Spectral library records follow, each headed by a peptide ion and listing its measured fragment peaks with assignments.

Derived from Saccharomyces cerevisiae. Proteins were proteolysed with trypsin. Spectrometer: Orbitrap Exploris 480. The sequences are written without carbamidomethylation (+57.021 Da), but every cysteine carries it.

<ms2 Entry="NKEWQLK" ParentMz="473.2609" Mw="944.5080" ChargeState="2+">
<masses>101.0710 129.1022 130.0654 130.0862 136.0759 147.1127 157.1344 159.0925 184.1082 198.1241 205.0974 209.0916 219.1130 223.1085 225.1348 226.1186 240.1342 242.1861 243.1448 260.1968 268.1302 277.6408 286.1408 298.1192 315.1455 316.1293 337.1504 338.1347 354.1762 355.1621 370.2466 371.2291 372.1876 388.2554 406.7184 407.7256 416.2395 421.2320 426.1757 428.2279 444.1875 447.2276 455.7433 456.2360 464.7474 557.2844 558.2675 574.3339 575.3239 582.2659 583.2494 651.2886 667.3576 668.3359 669.3023 685.3654 686.3306 695.3547 703.3770 713.3674 761.3922 799.4265 831.4697 841.4571</masses>
<heights>91 999 52 198 67 369 42 56 170 86 29 385 29 63 50 232 40 37 114 211 111 28 34 120 138 40 57 57 90 57 78 87 149 90 32 164 293 618 97 57 145 112 68 131 248 57 61 475 54 119 37 32 29 57 67 159 92 74 802 43 29 36 128 112</heights>
<ann>"immonium Q" "y1-H2O" "" "y1-NH3" "" "y1" "" "immonium W" "" "" "" "" "" "" "b2-H2O" "b2-NH3" "" "y2-H2O" "b2" "y2" "" "" "" "int. EW-H2O" "int. WQ" "int. EW" "" "" "b3-H2O" "b3-NH3" "y3-H2O" "y3-NH3" "b3" "y3" "" "y6-NH3++" "y6++" "" "int. EWQ-H2O" "int. WQL" "int. EWQ" "" "" "" "parent-NH3++" "" "b4" "y4" "" "" "" "" "" "" "b5-NH3" "y5-H2O" "b5" "" "y5" "" "" "" "y6" ""</ann>
</ms2>
Confidence: 0.99

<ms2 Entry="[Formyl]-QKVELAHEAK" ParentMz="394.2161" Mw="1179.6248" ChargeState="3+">
<masses>101.0713 102.0551 110.0713 112.0760 129.0656 129.1023 130.0863 139.0872 147.1129 157.0614 199.1808 201.1233 209.1041 215.1402 218.1497 229.1187 240.1339 242.6295 250.1188 267.1092 267.1457 268.1294 278.1468 320.1361 329.1817 334.6910 338.1444 347.1914 358.8915 366.2146 367.1987 378.8791 382.5351 384.2239 388.2125 388.5415 390.2058 417.7270 448.7453 451.2310 468.2470 473.2453 473.7393 482.2508 484.2524 485.2654 495.2550 508.7524 513.2644 517.7682 522.2733 555.2872 558.1797 559.1845 562.2618 580.2778 608.3353 626.3474 651.3140 668.3722 679.3609 697.3875 779.4085 797.4097</masses>
<heights>82 167 786 70 112 999 229 52 248 59 67 280 80 71 151 183 121 359 245 217 260 92 108 83 208 71 169 150 57 87 74 99 94 122 207 228 190 68 135 82 74 60 97 67 340 54 69 63 205 65 61 351 59 91 54 68 54 68 80 320 87 60 76 238</heights>
<ann>"immonium Q" "immonium E" "immonium H" "" "a1" "y1-H2O" "y1-NH3" "" "y1" "b1" "" "y2-NH3" "int. AH" "" "y2" "int. VE" "" "y4++" "" "int. HE" "b2-H2O" "b2-NH3" "y5++" "int. AHE-H2O" "y3-H2O" "y6++" "int. AHE" "y3" "" "b3-H2O" "b3-NH3" "" "" "b3" "parent-H2O+++" "parent-NH3+++" "y7-H2O++" "b7++" "y8++" "int. ELAH" "" "b8-H2O++" "b8-NH3++" "b8++" "y4" "" "b4-H2O" "b9-H2O++" "b4" "b9++" "" "y5" "" "" "" "" "b5-H2O" "b5" "" "y6" "" "b6" "y7-H2O" "y7"</ann>
</ms2>
Confidence: 0.90

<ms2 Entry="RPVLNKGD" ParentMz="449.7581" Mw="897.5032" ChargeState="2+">
<masses>112.0867 129.1023 134.0452 141.1021 157.1078 173.0559 191.0667 208.1070 209.0918 226.1186 243.1460 254.1609 302.1335 305.1861 319.1609 325.2340 335.2202 339.2031 345.7220 346.2163 353.2295 365.7225 366.2092 369.2410 374.2342 374.7266 383.2393 383.7316 392.2454 421.2895 423.7284 432.2394 432.7363 433.2026 438.3193 440.7559 441.2444 466.3139 483.3406 535.3307 552.3641 563.3275 580.3564 597.3825 659.7837 691.4241 708.4520 725.3901 742.4121</masses>
<heights>53 999 209 140 153 35 203 46 88 721 92 96 38 34 188 93 65 54 73 96 465 119 81 39 464 233 416 84 130 39 35 75 78 49 334 155 550 635 113 95 236 121 951 548 38 71 294 43 94</heights>
<ann>"immonium R-NH3" "" "y1" "" "" "y2-H2O" "y2" "" "" "" "int. NK" "b2" "y3-NH3" "" "y3" "a3" "b3-H2O" "" "b6-H2O++" "b6-NH3++" "b3" "" "" "" "b7-H2O++" "b7-NH3++" "b7++" "" "" "" "" "" "" "y4" "a4" "parent-H2O++" "parent-NH3++" "b4" "" "" "a5" "b5-NH3" "b5" "" "" "b6-NH3" "b6" "" "y7"</ann>
</ms2>
Confidence: 0.99